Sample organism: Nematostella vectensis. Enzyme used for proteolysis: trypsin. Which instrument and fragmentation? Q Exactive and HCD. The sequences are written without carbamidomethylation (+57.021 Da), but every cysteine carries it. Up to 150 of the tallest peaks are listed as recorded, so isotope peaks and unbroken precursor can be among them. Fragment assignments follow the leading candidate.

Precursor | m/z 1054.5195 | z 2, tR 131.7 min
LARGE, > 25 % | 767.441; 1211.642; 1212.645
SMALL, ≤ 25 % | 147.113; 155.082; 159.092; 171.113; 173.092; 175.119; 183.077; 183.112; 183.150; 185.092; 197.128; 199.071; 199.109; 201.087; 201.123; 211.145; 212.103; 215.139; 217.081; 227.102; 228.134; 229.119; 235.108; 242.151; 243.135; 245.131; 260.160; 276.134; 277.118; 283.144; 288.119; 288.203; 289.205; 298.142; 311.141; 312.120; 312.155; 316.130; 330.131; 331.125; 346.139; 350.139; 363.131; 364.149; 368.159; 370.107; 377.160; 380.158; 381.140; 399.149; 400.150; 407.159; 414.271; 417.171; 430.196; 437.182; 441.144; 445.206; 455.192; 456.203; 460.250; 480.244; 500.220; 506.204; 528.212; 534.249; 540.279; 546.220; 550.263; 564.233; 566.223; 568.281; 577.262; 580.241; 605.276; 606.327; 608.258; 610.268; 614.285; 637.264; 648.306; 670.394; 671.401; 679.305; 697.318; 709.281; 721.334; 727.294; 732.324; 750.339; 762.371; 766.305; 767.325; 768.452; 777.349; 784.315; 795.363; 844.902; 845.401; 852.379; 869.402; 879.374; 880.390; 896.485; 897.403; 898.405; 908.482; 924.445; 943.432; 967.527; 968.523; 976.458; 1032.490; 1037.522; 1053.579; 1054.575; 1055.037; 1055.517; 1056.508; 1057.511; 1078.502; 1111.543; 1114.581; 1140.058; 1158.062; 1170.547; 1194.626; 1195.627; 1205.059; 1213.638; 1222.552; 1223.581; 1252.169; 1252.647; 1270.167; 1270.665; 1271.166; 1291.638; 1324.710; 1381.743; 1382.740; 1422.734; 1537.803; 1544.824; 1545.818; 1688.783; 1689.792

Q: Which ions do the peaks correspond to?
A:
y11: 1211.642
y11 isotope: 1212.645
y7: 767.441
y2: 288.203
y13: 1381.743
y14: 1544.824
y13 isotope: 1382.740
y11 2nd isotope: 1213.638
y8: 896.485
y1: 175.119
b2: 201.087
y9: 967.527
y14 isotope: 1545.818
b5-H2O: 546.220
b4-H2O: 399.149
int(DL-CO): 201.123
b7: 784.315
b7-H2O: 766.305
int(PFAE): 445.206
int(DL): 229.119
y12: 1324.710
int(ESF-H2O): 346.139
int(SF): 235.108
int(ESF): 364.149
b8: 897.403
b3: 330.131
int(SFYG): 455.192
int(EP): 227.102
b3-H2O: 312.120
int(ES): 217.081
int(GI): 171.113
int(FYG): 368.159
int(ES-H2O): 199.071
y11-NH3: 1194.626
b5: 564.233
int(IP-CO): 183.150
int(AEP): 298.142
b6-H2O: 709.281
y11-NH3 isotope: 1195.627
b4-H2O isotope: 400.150
b2-H2O: 183.077
a2: 173.092
b8 isotope: 898.405
int(EP-CO): 199.109
y2 isotope: 289.205
int(FY): 311.141
int(PPIGD): 480.244
a8: 869.402
y10: 1114.581
int(FY-CO): 283.144
int(IP): 211.145
b6: 727.294
y4: 460.250
int(AES): 288.119
y9 isotope: 968.523
y6: 670.394
int(PF): 245.131
y11(2+): 606.327
b9-H2O: 976.458

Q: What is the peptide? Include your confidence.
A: EAESFYGIPFAEPPIGDLR
Probability correct: 99%

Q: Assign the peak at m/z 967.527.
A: Assignment for m/z 967.527: y9, i.e. the last 9 residues (AEPPIGDLR), charge 1+.

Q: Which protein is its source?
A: Carboxylic ester hydrolase (NEMVEDRAFT_v1g191125, A7SLM2), residues 52 to 70 (not unique: other genes encoding it, 1).

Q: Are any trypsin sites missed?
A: There are none.